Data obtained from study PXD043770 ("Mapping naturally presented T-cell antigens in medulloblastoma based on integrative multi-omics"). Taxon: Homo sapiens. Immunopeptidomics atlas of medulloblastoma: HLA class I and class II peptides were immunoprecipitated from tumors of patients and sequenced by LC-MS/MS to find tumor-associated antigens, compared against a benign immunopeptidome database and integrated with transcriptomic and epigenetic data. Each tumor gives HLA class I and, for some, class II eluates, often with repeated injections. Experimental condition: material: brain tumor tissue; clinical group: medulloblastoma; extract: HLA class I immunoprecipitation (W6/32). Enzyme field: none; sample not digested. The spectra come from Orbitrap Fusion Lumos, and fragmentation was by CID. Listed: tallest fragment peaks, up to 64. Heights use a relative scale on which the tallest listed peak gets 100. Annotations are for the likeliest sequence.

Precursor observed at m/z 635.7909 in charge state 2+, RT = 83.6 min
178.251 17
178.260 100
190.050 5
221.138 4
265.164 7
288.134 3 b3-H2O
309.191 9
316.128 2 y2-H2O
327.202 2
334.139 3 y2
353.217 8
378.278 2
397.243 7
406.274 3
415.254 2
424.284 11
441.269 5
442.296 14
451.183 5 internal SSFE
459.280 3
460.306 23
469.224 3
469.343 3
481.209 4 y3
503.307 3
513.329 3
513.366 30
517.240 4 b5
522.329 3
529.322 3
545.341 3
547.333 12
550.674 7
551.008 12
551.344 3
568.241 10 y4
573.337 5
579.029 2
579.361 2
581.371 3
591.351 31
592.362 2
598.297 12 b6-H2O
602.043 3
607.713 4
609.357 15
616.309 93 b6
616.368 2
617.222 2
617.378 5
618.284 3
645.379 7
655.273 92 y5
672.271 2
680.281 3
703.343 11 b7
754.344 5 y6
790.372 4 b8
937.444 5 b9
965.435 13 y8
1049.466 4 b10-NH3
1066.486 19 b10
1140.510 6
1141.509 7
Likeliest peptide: ASFPNVSSFEW, probability 0.99
Modified residues: none; Mass error: +0.5 ppm; Intensity explained: 42%; Backbone bonds with an ion: 7 of 10; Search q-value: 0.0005; Observed mass: 1269.567 Da